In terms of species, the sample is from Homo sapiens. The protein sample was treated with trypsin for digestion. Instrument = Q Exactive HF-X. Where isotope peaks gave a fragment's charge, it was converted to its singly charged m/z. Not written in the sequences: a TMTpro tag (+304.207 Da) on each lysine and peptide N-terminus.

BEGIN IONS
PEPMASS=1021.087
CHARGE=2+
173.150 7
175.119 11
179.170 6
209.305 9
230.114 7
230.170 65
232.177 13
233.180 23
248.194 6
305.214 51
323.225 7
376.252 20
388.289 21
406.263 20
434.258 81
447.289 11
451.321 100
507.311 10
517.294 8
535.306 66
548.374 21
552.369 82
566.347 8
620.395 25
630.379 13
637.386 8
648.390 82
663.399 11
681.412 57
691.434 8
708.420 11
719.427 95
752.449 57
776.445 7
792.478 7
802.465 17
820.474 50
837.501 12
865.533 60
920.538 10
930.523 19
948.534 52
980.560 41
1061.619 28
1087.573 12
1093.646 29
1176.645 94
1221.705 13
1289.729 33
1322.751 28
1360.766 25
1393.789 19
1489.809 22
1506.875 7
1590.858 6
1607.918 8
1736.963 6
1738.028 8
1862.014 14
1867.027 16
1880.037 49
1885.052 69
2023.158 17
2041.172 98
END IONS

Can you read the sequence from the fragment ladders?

The precursor is at m/z 1021.087, its charge is 2+, and its neutral mass is 2040.159 Da.

y ladder, starting at 19.018 for water plus a proton, read from the C-terminus:
y1 451.321: +432.303 = K(+304.21)
y2 552.369: +101.048 = T
y3 681.412: +129.043 = E
y4 752.449: +71.037 = A
y5 865.533: +113.084 = L/I
y6 980.560: +115.027 = D
y7 1093.646: +113.086 = L/I
y8 1221.705: +128.059 = Q
y9 1322.751: +101.046 = T
y10 1393.789: +71.038 = A
y11 1506.875: +113.086 = L/I
y12 1607.918: +101.043 = T
Last y ion to MH+: 433.25 = E with the terminal +304.21

b series read N-terminus first; origin at a proton (1.007):
b1 434.258: +433.251 = E with the terminal +304.21
b2 535.306: +101.048 = T
b3 648.390: +113.084 = L/I
b4 719.427: +71.037 = A
b5 820.474: +101.047 = T
b6 948.534: +128.060 = Q
b7 1061.619: +113.085 = L/I
b8 1176.645: +115.026 = D
b9 1289.729: +113.084 = L/I
b10 1360.766: +71.037 = A
b11 1489.809: +129.043 = E
b12 1590.858: +101.049 = T
The last b ion falls 432.30 short of MH+ minus water, which corresponds to K(+304.21)

ETLATQLDLAETK is the matched peptide, and its calculated mass is 2040.160 Da. The ladders do not distinguish L from I.

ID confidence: very high, 99%
Fragment assignments: {"internal-TQ": 230.114, "tag ion": 305.214, "a(1)": 406.263, "b(1)": 434.258, "y(1)": 451.321, "a(2)": 507.311, "b(2)-18": 517.294, "b(2)": 535.306, "y(2)": 552.369, "a(3)": 620.395, "b(3)-18": 630.379, "b(3)": 648.390, "y(3)-18": 663.399, "y(3)": 681.412, "a(4)": 691.434, "b(4)": 719.427, "y(4)": 752.449, "a(5)": 792.478, "b(5)-18": 802.465, "b(5)": 820.474, "y(5)": 865.533, "a(6)": 920.538, "b(6)-18": 930.523, "b(6)": 948.534, "y(6)": 980.560, "b(7)": 1061.619, "y(7)": 1093.646, "b(8)": 1176.645, "y(8)": 1221.705, "b(9)": 1289.729, "y(9)": 1322.751, "b(10)": 1360.766, "y(10)": 1393.789, "b(11)": 1489.809, "y(11)": 1506.875, "b(12)": 1590.858, "y(12)": 1607.918, "p": 2041.172}